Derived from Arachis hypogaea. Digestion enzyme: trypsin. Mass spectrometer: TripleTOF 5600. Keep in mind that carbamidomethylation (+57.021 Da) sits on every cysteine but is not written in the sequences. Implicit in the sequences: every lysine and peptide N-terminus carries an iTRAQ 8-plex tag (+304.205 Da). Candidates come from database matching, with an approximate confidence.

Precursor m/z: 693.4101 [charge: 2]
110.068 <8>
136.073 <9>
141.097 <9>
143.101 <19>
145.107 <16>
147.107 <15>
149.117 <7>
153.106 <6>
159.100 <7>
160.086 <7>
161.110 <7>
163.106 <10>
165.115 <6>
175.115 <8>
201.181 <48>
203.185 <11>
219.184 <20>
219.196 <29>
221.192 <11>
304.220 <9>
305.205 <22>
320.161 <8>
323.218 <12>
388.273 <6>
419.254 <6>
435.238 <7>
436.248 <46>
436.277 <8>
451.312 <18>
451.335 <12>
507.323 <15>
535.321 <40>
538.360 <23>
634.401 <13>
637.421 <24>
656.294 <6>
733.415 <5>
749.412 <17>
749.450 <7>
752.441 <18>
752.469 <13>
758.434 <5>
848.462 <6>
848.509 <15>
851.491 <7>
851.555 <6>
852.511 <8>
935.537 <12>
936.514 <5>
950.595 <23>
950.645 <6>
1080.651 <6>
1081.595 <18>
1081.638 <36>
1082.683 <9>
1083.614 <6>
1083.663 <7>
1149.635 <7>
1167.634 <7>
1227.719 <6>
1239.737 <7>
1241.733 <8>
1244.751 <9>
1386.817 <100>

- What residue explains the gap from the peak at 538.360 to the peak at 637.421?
  The two peaks differ by 99.061; this matches valine (V), residue mass 99.068.

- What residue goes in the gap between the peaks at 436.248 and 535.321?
  Gap: 99.073 | Match: valine (V) | Residue mass: 99.068

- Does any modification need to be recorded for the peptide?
  No, there is none to report.

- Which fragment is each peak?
  y1 +K (451.312), y2 +S (538.360), y3 +V (637.421), y4 +D (752.441), y6 +VV (950.595), b1 +M (436.248), b2 +V (535.321), b3 +V (634.401), b4 +D (749.412), a2 (507.323)

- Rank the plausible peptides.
  MVVDVSK - 99%

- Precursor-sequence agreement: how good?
  The computed m/z is 693.4177; the error is therefore -11.0 ppm.

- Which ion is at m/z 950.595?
  m/z 950.595 represents y6, namely the last 6 residues (VVDVSK), charge 1+.